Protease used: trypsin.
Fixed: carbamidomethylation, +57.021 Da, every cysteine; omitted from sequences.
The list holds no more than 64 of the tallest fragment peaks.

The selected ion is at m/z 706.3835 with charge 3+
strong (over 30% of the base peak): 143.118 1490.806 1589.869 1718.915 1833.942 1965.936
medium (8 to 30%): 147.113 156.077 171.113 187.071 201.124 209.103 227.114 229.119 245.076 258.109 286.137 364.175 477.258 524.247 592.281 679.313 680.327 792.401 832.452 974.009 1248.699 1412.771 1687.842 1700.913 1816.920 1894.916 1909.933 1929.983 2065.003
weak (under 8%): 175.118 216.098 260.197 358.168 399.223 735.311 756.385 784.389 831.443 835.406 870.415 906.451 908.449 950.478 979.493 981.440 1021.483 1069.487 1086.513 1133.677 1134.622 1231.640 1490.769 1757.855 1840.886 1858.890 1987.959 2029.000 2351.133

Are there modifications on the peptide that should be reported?
No, none.

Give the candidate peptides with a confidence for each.
GLIDEVNQDFTNRINKLK
P(correct): 0.99

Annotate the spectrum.
y15 1833.942 | a2 143.118 | y13 1589.869 | y14 1718.915 | y12 1490.806 | b2 171.113 | y15-NH3 1816.920 | y16^2 974.009 | y14-H2O 1700.913 | int ID-CO 201.124 | int DE 245.076 | int ID 229.119 | y10 1248.699 | y1 147.113 | y9 1133.677 | y2 260.197 | int TN 216.098 | b4 399.223

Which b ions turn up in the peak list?
b2 and b4.

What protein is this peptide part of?
Fibrinogen alpha chain (FGA, P02671), residues 72 to 89.